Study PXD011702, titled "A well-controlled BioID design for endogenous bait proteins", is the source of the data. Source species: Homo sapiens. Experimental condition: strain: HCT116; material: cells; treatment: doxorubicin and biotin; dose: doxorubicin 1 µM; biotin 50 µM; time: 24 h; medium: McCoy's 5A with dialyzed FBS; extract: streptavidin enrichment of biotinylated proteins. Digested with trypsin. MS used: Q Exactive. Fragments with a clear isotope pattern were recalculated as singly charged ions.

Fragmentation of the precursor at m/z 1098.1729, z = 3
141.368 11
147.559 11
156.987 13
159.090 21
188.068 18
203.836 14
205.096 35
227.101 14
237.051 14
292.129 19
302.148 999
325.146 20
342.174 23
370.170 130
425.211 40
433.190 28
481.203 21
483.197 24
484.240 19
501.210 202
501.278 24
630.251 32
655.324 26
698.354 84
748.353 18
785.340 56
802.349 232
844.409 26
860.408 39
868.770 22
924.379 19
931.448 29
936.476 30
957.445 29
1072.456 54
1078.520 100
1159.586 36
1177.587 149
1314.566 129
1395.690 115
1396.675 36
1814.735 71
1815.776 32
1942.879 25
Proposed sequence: IGYNPDTVAFVPISGWNGDNMLEPSANMPW
Confidence: fairly confident, 90%
Mods: none
Calculated mass: 3291.5005 Da
Matched intensity: 68%
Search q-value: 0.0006
Cleavage: one end was not made by the enzyme
Residues whose order the peaks leave open: I1-V8, P12-E23, P24-N27
Identified fragments: immonium W = 159.090; y1 = 205.096; int EP = 227.101; y2 = 302.148; int PSAN = 370.170; y3 = 433.190; int PDTVA = 484.240; int PSANM = 501.210; y7-NH3 = 785.340; y7 = 802.349; b8 = 860.408; b9 = 931.448; b10 = 1078.520; b11-H2O = 1159.586; b11 = 1177.587